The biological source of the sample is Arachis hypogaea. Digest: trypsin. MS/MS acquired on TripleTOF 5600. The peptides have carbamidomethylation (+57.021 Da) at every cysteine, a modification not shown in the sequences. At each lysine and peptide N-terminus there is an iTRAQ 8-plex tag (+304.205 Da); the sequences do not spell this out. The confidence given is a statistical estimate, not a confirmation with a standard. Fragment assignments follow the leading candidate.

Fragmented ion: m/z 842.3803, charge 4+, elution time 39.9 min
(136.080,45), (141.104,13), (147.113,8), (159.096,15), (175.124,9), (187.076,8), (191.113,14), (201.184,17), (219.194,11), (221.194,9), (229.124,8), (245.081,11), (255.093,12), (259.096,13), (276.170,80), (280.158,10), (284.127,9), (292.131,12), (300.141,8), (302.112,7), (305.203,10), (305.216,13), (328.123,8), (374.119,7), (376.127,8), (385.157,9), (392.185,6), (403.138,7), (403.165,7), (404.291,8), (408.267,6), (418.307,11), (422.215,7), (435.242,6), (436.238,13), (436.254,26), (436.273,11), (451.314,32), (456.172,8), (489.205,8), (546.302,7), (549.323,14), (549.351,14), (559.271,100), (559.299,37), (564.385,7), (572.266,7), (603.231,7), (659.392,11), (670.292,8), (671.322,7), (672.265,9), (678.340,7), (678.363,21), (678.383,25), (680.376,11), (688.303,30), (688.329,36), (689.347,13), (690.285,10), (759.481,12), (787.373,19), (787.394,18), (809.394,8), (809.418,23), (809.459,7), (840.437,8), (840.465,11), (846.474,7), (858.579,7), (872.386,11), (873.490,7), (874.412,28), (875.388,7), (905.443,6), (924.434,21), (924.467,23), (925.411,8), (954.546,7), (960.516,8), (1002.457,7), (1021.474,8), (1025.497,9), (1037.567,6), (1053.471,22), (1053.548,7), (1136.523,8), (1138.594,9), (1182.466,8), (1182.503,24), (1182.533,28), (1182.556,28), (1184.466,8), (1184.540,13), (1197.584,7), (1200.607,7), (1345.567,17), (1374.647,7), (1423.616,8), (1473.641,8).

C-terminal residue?
R, that is, arginine.

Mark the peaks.
276.170: y2; 374.119: internal-DEE; 436.254: b1; 489.205: internal-LEMD; 678.383: b3; 688.329: y6; 787.394: y7; 809.418: b4; 874.412: y8; 924.434: b5; 1002.457: y19-H2O++; 1025.497: a6; 1053.471: b6; 1136.523: y10; 1182.533: b7; 1423.616: y13; 1473.641: b9

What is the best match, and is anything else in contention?
MLEMDEEYQGNVEATGEDFSVEPADTR (confidence 99%)